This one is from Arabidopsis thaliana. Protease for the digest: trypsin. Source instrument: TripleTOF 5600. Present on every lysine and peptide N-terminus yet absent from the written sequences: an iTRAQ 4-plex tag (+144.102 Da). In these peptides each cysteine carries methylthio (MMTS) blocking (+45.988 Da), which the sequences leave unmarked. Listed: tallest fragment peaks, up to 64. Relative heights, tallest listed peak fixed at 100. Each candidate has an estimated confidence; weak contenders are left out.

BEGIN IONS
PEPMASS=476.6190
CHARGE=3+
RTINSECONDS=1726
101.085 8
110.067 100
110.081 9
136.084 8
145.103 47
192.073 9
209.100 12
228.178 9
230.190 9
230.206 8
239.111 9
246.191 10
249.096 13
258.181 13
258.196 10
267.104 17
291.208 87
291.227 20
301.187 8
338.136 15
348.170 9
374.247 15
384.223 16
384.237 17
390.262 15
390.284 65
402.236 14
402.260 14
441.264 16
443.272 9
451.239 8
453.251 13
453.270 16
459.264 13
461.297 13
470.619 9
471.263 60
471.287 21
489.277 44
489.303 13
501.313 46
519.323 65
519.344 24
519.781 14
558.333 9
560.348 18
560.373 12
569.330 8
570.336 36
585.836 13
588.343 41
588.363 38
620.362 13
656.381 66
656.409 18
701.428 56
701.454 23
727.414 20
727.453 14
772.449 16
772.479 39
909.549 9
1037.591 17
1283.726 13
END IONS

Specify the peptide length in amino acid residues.
It has 11 residues.

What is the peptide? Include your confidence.
1) IGSSVIAHEVK (0.99)

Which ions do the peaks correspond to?
  258.196 b1
  374.247 a3
  384.237 b3-H2O
  390.284 y2
  470.619 parent-H2O 3+
  471.263 b4-H2O
  489.277 b4
  501.313 y3-H2O
  519.323 y3
  519.781 b9 2+
  560.348 a5
  569.330 b10 2+
  570.336 b5-H2O
  585.836 y10 2+
  588.343 b5
  656.381 y4
  701.428 b6
  727.414 y5
  772.479 b7

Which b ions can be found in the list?
b1, b4, b5, b6, b7, b9 and b10.

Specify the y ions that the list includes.
y2, y3, y4, y5 and y10.

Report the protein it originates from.
Acetyl-CoA carboxylase 1 (ACC1, Q38970), residues 1679 to 1689; the same sequence is also encoded elsewhere (other genes: 8).

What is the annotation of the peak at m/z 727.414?
The ion observed at m/z 727.414 is y5. It represents the last 5 residues (AHEVK), charge 1+.